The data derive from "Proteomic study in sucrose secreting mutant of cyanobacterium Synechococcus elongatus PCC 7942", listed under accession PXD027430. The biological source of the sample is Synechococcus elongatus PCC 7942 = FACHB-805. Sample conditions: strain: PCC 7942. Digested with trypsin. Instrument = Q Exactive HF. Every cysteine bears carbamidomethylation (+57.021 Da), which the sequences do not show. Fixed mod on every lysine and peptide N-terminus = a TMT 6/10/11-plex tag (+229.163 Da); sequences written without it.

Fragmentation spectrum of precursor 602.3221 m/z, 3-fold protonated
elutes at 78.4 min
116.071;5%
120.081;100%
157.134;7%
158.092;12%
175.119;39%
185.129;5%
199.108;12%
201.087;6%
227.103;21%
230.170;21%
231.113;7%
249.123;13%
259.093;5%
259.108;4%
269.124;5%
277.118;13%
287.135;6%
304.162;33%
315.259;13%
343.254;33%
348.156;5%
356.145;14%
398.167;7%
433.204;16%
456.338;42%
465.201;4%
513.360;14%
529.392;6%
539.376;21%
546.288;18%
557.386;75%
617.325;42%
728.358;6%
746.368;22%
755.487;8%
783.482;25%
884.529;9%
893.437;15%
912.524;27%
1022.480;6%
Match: LLTPEEFEAIEER (99%)
Modified residues: only the fixed ones
Molecular formula: C78[13C]4H130N17[15N]O27
Share of listed intensity explained: 94%
Protein: DUF3727 domain-containing protein (Synpcc7942_2397, Q31KJ2)
Observed mass: 1803.944 Da
Order taken from the database: P4-E5
Assigned peaks: Imm-F at 120.081; int AI-CO at 157.134; y(1)-NH3 at 158.092; y(1) at 175.119; int AI at 185.129; int TP at 199.108; int EA at 201.087; int PE at 227.103; whole tag at 230.170; int EF-CO at 249.123; int EE at 259.093; int EF-H2O at 259.108; int EF at 277.118; y(2)-NH3 at 287.135; y(2) at 304.162; a(1) at 315.259; b(1) at 343.254; int FEA at 348.156; int PEE at 356.145; y(3) at 433.204; b(2) at 456.338; a(3) at 529.392; b(3)-H2O at 539.376; y(4) at 546.288; b(3) at 557.386; y(5) at 617.325; y(6)-H2O at 728.358; y(6) at 746.368; a(5) at 755.487; b(5) at 783.482; a(6) at 884.529; y(7) at 893.437; b(6) at 912.524; y(8) at 1022.480